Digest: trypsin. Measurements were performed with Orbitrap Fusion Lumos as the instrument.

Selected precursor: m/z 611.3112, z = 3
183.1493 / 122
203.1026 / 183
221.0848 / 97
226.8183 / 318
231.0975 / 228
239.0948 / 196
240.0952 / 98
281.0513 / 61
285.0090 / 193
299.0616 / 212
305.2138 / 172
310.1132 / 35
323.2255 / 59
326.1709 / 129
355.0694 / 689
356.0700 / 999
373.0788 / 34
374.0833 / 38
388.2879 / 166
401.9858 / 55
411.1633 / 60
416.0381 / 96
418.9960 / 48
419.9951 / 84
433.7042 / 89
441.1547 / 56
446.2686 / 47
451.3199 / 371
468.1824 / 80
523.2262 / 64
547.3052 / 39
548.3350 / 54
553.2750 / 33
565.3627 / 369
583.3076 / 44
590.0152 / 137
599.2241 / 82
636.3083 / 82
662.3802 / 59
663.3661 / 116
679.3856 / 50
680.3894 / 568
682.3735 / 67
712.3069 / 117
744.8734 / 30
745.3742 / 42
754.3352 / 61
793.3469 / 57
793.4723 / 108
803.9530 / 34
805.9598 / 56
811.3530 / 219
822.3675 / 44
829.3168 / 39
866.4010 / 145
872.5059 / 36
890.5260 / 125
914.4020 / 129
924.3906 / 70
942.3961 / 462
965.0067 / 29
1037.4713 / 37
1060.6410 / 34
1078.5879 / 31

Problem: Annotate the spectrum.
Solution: 451.3199 y1, 565.3627 y2, 680.3894 y3, 793.4723 y4, 890.5260 y5, 1078.5879 y7, 744.8734 y11++, 231.0975 b2, 754.3352 b7, 811.3530 b8, 942.3961 b9, 548.3350 y2-NH3, 662.3802 y3-H2O, 663.3661 y3-NH3, 326.1709 b3-H2O, 793.3469 b8-H2O, 924.3906 b9-H2O, 203.1026 a2, 914.4020 a9, 310.1132 HDG internal, 411.1633 GTHD internal, 441.1547 HDGM internal, 305.2138 tag ion, 745.3742 y11++ iso1

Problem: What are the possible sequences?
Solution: TEIGTHDGMPLDNK[TMTpro] (0.99)

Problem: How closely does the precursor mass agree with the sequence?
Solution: The mass error is +0.6 ppm, as the calculated m/z is 611.3108.

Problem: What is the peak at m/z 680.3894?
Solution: The identity of the m/z 680.3894 peak is y3: the last 3 residues (DNK), charge 1+.

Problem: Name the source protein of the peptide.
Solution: NADH dehydrogenase I chain G (nuoG, Q6MIR8), residues 153 to 166.